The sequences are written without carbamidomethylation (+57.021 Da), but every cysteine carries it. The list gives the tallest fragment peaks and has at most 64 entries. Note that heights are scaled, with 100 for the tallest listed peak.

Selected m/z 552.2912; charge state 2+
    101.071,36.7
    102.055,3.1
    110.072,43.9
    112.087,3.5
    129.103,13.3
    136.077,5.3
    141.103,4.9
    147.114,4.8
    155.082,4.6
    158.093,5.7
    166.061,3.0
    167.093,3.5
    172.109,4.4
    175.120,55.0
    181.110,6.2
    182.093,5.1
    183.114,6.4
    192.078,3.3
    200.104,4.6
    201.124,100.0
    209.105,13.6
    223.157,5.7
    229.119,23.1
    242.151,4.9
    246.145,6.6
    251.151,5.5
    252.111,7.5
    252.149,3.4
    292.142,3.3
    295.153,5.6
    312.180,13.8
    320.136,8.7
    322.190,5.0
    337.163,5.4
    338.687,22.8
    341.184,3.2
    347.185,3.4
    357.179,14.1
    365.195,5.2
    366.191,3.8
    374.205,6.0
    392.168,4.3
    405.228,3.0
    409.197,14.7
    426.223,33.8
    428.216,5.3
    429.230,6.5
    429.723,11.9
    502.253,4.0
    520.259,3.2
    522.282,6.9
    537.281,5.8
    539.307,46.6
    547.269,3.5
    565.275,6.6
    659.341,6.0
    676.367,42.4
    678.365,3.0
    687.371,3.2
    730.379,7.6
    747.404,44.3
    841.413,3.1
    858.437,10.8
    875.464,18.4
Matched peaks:
m/z 175.120: y1 +R
m/z 312.180: y2 +H
m/z 426.223: y3 +N
m/z 539.307: y4 +I
m/z 676.367: y5 +H
m/z 338.687: y5++
m/z 747.404: y6 +A
m/z 374.205: y6++
m/z 875.464: y7 +Q
m/z 229.119: b2 +DL
m/z 357.179: b3 +Q
m/z 428.216: b4 +A
m/z 565.275: b5 +H
m/z 678.365: b6 +I
m/z 158.093: y1-NH3
m/z 295.153: y2-NH3
m/z 409.197: y3-NH3
m/z 522.282: y4-NH3
m/z 659.341: y5-NH3
m/z 730.379: y6-NH3
m/z 858.437: y7-NH3
m/z 429.723: y7-NH3++
m/z 547.269: b5-H2O
m/z 201.124: a2
m/z 537.281: a5
m/z 172.109: int(QA-CO)
m/z 181.110: int(AH-CO)
m/z 200.104: int(QA)
m/z 209.105: int(AH)
m/z 223.157: int(HI-CO)
m/z 242.151: int(LQ)
m/z 251.151: int(HI)
m/z 252.111: int(NH)
m/z 322.190: int(AHI)
m/z 337.163: int(QAH)
m/z 365.195: int(HIN)
m/z 502.253: int(HINH)
m/z 101.071: Q immonium
m/z 110.072: H immonium
m/z 112.087: R-NH3 immonium
Rank 1: DLQAHINHR - almost certain, 99%
Formula: C46H74N18O14
Intensity explained: 86%
Cleavages seen: 7 of 8
Observed mass: 1102.568 Da
Stretches of unproven order: D1-L2

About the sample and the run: The analysed material came from Homo sapiens. Sample conditions: strain: HEK293T; material: cytoplasmic fraction; extract: anti-SFPQ immunoprecipitation. The enzyme used for digestion was trypsin. For these measurements the instrument was LTQ Orbitrap Elite and fragmentation was done by HCD.